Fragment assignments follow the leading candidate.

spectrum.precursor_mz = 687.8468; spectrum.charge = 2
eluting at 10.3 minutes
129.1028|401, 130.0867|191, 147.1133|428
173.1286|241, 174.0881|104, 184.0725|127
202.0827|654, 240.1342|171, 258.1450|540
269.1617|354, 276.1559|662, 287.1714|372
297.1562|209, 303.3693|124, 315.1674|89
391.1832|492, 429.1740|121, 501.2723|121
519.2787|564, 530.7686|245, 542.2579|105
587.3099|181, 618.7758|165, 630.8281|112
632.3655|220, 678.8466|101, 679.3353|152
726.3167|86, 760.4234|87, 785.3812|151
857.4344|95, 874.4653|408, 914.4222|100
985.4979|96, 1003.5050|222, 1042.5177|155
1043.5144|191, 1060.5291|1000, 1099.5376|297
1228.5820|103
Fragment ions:
mz,ion
129.1028,y1-H2O
130.0867,y1-NH3
147.1133,y1
174.0881,a2
184.0725,b2-H2O
202.0827,b2
258.1450,y2-H2O
276.1559,y2
287.1714,a3
297.1562,b3-H2O
315.1674,b3
391.1832,y3
429.1740,GENQ internal
501.2723,y4-H2O
519.2787,y4
530.7686,y9^2
587.3099,y10^2
630.8281,y11^2
632.3655,y5
678.8466,p-H2O^2
679.3353,p-NH3^2
760.4234,y6
857.4344,y7-NH3
874.4653,y7
985.4979,y8-H2O
1003.5050,y8
1042.5177,y9-H2O
1043.5144,y9-H2O 13C
1060.5291,y9
1099.5376,b10
1228.5820,b11
Call: (cam)-GSIGENQIKDEK (confidence 85%)
PTMs: carbamidomethylation on the N-terminus; Theoretical neutral mass: 1373.6787 Da; Mass error: +0.3 ppm; Matched intensity: 85%; Source protein: Isoform 4 of Caldesmon (CALD1, Q05682-4); Residues: 201-212; Neutral mass: 1373.679 Da; Residues the ladder does not order: none

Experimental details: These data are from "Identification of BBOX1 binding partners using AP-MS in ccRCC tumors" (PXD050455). Sample species: Homo sapiens. Sample conditions: material: cell-derived xenograft tumor; extract: HA-agarose immunoprecipitate, tryptic digest. The protease used was trypsin. For these measurements the instrument was Q Exactive HF and fragmentation was done by HCD.